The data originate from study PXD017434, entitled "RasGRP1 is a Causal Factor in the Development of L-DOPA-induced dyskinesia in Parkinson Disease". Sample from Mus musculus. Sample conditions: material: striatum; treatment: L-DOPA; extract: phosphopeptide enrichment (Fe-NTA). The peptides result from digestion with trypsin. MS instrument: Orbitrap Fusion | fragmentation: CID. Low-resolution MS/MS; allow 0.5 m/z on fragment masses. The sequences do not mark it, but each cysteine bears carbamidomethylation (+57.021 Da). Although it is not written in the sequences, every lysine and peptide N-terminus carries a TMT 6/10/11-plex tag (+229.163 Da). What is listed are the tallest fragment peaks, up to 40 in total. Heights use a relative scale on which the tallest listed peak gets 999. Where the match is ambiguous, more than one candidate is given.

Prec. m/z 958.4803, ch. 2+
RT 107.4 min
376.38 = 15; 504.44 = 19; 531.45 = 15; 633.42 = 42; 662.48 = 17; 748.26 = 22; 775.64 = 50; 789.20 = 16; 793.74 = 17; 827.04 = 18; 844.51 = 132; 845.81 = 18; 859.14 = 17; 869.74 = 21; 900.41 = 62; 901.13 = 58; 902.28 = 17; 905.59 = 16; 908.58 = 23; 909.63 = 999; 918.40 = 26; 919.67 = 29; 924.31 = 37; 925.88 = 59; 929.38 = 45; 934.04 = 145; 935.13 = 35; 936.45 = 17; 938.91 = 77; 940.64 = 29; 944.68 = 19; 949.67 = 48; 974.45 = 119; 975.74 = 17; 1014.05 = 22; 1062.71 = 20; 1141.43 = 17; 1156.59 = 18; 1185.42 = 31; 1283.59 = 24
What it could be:
  TVTMIS[+79.9663]PEDEQK (prob. 99%)
Explained intensity: 63% | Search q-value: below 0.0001 | Observed mass: 1914.946 Da
Peaks accounted for: 633.42: y(3), 748.26: y(4), 974.45: y(6), 775.64: b(5), 1283.59: b(9), 1156.59: y(8)-98, 844.51: b(6)-98, 924.31: b(6)-18, 1185.42: b(9)-98, 909.63: precursor-98^2+, 949.67: precursor-18^2+